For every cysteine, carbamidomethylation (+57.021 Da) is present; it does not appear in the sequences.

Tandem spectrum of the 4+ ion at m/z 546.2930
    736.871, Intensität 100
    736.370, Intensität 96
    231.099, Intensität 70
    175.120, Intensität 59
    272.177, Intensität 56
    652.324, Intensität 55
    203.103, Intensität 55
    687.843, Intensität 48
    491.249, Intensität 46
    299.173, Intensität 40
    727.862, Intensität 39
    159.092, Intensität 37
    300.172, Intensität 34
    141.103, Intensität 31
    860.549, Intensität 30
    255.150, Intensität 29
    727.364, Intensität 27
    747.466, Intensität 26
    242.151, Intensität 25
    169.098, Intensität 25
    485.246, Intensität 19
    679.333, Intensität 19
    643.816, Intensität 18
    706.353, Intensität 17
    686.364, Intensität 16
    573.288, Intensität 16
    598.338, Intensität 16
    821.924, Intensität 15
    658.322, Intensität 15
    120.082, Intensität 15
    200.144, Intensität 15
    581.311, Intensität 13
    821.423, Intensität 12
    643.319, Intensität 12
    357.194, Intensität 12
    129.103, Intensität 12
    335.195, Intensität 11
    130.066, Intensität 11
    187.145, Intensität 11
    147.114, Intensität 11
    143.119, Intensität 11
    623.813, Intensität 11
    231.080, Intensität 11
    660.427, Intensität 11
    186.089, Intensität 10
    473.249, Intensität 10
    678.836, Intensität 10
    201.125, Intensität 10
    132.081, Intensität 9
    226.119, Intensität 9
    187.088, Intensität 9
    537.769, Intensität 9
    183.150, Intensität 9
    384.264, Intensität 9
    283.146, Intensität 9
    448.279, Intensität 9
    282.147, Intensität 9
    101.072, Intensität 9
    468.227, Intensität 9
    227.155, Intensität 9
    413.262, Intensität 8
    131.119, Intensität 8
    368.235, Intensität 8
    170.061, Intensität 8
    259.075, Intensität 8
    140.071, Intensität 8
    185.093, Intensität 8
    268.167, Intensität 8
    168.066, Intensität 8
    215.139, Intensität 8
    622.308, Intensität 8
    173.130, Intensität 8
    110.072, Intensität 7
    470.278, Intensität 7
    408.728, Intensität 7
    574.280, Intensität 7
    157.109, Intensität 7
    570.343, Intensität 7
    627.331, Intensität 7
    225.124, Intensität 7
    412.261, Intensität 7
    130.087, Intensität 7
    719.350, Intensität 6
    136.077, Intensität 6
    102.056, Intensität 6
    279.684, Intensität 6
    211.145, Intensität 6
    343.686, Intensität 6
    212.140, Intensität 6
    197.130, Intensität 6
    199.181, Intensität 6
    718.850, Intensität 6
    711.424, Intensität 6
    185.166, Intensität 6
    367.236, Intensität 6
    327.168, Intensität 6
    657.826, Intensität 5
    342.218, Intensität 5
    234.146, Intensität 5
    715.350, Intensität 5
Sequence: WLLQGIPAGTAEEEEARRR, secure, 99%
Formula: C94H152N30O30; Cleavages seen: 13 of 18; From protein: PALM2-AKAP2 fusion protein (PALM2AKAP2, Q9Y2D5); Location: 50-68
Peak assignments: y1 at 175.120, y4^2+ at 279.684, y6^2+ at 408.728, y7^2+ at 473.249, y8^2+ at 537.769, y9^2+ at 573.288, y10^2+ at 623.813, y11^2+ at 652.324, y12^2+ at 687.843, y13^2+ at 736.370, y13^3+ at 491.249, y15^2+ at 821.423, b2 at 300.172, b5 at 598.338, b6 at 711.424, y1-H2O at 157.109, y11-H2O^2+ at 643.319, y11-NH3^2+ at 643.816, y12-H2O^2+ at 678.836, y12-NH3^2+ at 679.333, y13-H2O^2+ at 727.364, y13-NH3^2+ at 727.862, b5-NH3 at 581.311, a2 at 272.177, a5 at 570.343, int(PA-CO) at 141.103, int(PA) at 169.098, int(IP-CO) at 183.150, int(QG) at 186.089, int(IP) at 211.145, int(PAG) at 226.119, int(LQ) at 242.151, int(GIP) at 268.167, int(LQG) at 299.173, int(PAGT) at 327.168, int(LLQG) at 412.261, Q immonium at 101.072, E immonium at 102.056, W immonium at 159.092, y13^2+ isotope at 736.871, y15^2+ isotope at 821.924

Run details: Organism: Homo sapiens. Sample details: method: Q Exactive, LC-MS/MS. The sample was digested using trypsin. Fragmentation mode: HCD.